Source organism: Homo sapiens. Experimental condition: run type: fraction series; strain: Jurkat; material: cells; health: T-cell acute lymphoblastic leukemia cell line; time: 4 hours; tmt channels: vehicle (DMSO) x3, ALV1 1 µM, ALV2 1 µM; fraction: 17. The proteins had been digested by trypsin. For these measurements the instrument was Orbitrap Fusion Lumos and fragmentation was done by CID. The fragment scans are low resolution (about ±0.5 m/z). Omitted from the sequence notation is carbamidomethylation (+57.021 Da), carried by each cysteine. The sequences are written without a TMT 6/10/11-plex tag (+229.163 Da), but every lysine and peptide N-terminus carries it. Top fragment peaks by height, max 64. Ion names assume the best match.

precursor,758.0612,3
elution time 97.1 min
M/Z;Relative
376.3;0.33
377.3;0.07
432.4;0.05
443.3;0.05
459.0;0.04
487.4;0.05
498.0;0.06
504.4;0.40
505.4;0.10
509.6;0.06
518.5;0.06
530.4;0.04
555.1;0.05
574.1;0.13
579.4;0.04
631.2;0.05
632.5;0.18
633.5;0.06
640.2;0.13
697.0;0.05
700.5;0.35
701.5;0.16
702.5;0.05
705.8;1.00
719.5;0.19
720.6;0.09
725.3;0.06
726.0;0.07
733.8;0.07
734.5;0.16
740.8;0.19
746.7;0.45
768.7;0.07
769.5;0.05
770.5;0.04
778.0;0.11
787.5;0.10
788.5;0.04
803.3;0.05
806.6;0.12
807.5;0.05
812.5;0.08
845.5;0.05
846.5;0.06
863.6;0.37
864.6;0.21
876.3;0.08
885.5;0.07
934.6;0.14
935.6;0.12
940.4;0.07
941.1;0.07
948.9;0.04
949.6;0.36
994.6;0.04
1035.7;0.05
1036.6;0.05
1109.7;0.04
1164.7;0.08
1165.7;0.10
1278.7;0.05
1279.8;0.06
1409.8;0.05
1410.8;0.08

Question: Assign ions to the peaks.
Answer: b11 2+ = 705.8, y2 = 504.4, y6 = 863.6, b5 = 700.5, y1 = 376.3, y6 isotope = 864.6, y4 = 719.5, y3 = 632.5, b7 = 934.6, b9-H2O 2+ = 574.1, b10 2+ = 640.2, y5 = 806.6, y2 isotope = 505.4, b6 = 787.5, y4 isotope = 720.6, b9 = 1164.7, y1 isotope = 377.3, b8 2+ = 518.5, y3 isotope = 633.5, y6-NH3 = 846.5, b10 = 1278.7, b8 = 1035.7, y2-NH3 = 487.4, y5 isotope = 807.5, b2 = 443.3, y8 2+ = 555.1, y6-H2O = 845.5, y6 2+ = 432.4, b11 = 1409.8, b16 2+ = 948.9, y7 = 994.6, b3 = 530.4

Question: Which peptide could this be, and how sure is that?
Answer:
1) NVSGISFTENMGSSQQK	secure